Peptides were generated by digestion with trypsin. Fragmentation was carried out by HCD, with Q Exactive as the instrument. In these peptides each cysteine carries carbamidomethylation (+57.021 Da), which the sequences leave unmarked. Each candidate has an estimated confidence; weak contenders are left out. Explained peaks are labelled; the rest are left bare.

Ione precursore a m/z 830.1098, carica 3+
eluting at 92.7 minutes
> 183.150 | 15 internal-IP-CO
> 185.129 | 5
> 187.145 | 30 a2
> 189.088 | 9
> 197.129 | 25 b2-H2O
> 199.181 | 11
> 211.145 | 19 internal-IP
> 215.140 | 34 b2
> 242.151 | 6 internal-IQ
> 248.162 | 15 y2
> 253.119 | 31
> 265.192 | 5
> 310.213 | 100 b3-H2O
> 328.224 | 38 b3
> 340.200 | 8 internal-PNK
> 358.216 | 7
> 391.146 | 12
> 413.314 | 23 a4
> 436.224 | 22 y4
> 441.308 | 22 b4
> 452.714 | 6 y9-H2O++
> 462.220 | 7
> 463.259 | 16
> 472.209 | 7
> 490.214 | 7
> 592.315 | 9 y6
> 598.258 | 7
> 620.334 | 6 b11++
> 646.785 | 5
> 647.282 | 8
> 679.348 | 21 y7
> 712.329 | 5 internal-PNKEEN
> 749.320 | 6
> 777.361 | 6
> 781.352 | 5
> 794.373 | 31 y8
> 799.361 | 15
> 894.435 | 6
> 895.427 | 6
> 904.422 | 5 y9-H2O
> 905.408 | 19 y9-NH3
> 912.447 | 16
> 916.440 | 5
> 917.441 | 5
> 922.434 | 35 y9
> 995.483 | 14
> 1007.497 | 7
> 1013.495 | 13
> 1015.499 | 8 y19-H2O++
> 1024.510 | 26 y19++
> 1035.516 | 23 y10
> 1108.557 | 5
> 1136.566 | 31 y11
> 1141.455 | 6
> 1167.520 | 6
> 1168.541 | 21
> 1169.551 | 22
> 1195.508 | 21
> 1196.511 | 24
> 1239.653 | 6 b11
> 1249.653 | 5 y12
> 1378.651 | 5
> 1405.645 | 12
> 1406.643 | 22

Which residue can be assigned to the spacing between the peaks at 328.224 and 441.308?
Subtraction gives 113.084, which matches the residue mass of leucine or isoleucine (L/I) (113.084).

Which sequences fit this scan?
{"ITLIPNKEENSLTIQDSGVGMTK": 0.99}

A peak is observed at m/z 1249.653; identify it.
m/z 1249.653 corresponds to y12, i.e. the last 12 residues (LTIQDSGVGMTK), charge 1+.

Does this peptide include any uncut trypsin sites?
n = 1; after K7.